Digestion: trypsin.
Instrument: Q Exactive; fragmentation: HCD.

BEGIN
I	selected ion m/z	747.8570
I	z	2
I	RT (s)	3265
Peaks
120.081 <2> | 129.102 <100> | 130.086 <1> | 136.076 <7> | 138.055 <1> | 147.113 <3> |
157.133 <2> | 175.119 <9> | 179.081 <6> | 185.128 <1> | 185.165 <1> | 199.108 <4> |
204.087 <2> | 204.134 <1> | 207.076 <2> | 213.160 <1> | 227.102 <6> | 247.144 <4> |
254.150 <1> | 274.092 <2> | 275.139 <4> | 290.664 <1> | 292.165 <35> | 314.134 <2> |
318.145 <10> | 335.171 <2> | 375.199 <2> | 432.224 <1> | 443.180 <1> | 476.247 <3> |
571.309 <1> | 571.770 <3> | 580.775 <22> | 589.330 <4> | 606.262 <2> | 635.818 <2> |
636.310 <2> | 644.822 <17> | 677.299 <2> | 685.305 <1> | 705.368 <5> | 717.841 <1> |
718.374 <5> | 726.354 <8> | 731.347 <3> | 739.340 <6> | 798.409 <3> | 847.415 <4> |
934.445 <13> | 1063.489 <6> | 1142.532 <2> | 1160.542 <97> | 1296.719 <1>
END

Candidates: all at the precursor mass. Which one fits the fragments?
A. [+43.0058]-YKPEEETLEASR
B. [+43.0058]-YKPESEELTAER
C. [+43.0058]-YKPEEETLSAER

Choose B, [+43.0058]-YKPESEELTAER. For the b and y ions, the match counts are 9 for A, 14 for B and 10 for C.

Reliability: probable, 85%
Peaks accounted for:
175.12	y1
375.20	y3
476.25	y4
589.33	y5
718.37	y6
847.42	y7
934.45	y8
1063.49	y9
1160.54	y10
580.78	y10 2+
644.82	y11 2+
207.08	b1
335.17	b2
432.22	b3
1142.53	y10-H2O
571.77	y10-H2O 2+
635.82	y11-H2O 2+
636.31	y11-NH3 2+
318.15	b2-NH3
179.08	a1
739.34	parent-NH3 2+
199.11	int. PE-CO
227.10	int. PE
314.13	int. PES
443.18	int. PESE
685.31	int. PESEEL
136.08	Imm-Y